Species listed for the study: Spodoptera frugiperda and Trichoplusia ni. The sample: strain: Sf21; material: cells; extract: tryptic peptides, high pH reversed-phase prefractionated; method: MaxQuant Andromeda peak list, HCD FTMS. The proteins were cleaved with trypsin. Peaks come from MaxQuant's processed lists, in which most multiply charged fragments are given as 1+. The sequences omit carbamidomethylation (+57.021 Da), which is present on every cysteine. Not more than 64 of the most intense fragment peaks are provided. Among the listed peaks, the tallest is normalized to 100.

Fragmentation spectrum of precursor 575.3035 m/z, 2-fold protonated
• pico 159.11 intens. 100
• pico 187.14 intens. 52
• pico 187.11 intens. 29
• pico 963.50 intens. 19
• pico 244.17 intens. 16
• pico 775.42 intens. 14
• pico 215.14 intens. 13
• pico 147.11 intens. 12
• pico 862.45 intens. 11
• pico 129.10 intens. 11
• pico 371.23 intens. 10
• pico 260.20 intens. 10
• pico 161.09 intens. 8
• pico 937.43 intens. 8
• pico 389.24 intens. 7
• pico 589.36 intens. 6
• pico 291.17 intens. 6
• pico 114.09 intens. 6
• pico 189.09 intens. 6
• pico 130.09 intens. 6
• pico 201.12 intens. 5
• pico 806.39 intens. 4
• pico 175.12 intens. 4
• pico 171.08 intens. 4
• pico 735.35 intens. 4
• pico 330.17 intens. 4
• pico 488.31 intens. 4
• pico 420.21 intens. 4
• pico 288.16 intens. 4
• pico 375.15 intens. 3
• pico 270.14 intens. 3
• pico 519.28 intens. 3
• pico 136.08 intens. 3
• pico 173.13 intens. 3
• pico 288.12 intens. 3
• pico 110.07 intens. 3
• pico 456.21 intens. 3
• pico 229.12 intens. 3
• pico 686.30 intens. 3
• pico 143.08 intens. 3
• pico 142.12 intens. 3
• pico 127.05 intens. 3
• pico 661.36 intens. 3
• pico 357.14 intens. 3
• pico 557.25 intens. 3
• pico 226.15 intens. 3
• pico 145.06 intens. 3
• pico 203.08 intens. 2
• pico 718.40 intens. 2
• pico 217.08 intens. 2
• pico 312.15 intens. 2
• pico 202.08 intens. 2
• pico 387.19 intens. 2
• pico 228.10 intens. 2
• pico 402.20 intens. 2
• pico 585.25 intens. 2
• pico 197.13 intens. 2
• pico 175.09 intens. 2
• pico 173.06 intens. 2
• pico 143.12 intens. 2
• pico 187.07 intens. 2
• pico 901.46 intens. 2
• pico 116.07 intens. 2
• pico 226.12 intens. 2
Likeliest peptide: SVTSGETVELK
ID confidence: almost certain
Modifications: none
Formula: C48H84N12O20
Calculated monoisotopic mass: 1148.5925 Da
Matched intensity: 63%
Precursor neutral mass: 1148.592 Da
Stretches of unproven order: S1-V2
Assigned peaks: internal SG-H2O = 127.05; y1-H2O = 129.10; y1-NH3 = 130.09; internal SG = 145.06; y1 = 147.11; a2 = 159.11; internal TS-CO = 161.09; internal TS-H2O = 171.08; internal VT-CO = 173.13; internal GE = 187.07; b2 = 187.11; internal TS = 189.09; internal VT = 201.12; internal VE = 229.12; y2 = 260.20; b3-H2O = 270.14; internal GET = 288.12; b3 = 288.16; internal ETV-H2O = 312.15; internal ETV = 330.17; y3-H2O = 371.23; internal TSGE = 375.15; internal GETV = 387.19; y3 = 389.24; y4 = 488.31; y5 = 589.36; y6 = 718.40; y7 = 775.42; y8 = 862.45; y9 = 963.50